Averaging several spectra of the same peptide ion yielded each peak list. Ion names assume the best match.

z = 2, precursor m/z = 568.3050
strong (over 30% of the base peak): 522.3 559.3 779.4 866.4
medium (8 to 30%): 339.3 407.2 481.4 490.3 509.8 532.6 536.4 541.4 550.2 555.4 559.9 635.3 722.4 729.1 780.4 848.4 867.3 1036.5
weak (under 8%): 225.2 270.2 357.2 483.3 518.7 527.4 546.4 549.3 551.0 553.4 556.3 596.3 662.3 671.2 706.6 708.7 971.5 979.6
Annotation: y3 = 407.2; y4 = 522.3; y5 = 635.3; y6 = 722.4; y7 = 779.4; y8 = 866.4; y9 = 979.6; y9²⁺ = 490.3; y10 = 1036.5; y10²⁺ = 518.7; b3 = 270.2; b4 = 357.2; y9-H2O²⁺ = 481.4; y10-H2O²⁺ = 509.8; b4-H2O = 339.3; b6-H2O = 483.3; b7-H2O = 596.3; b10-H2O = 971.5; y8-H2O or a9 = 848.4; precursor-H2O²⁺ = 559.3; y7 M+1 = 780.4; y8 M+1 = 867.3
Best candidate: VGLSGSIDM[+15.9949]LK
Reliability: very strong, 99%
Lower-ranked matches: -
Modifications: oxidation on M9
Calculated monoisotopic mass: 1134.5955 Da
Protein match: Dolichyl-diphosphooligosaccharide--protein glycosyltransferase subunit wbp1 (wbp1, O59866)
Residues: 228-238
Species: Schizosaccharomyces pombe
Residues whose order the peaks leave open: M9-K11

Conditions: Taxonomy: Schizosaccharomyces pombe. The technique used to fragment the peptides was CID. Fragments were measured at unit resolution, so match them within 0.5 m/z.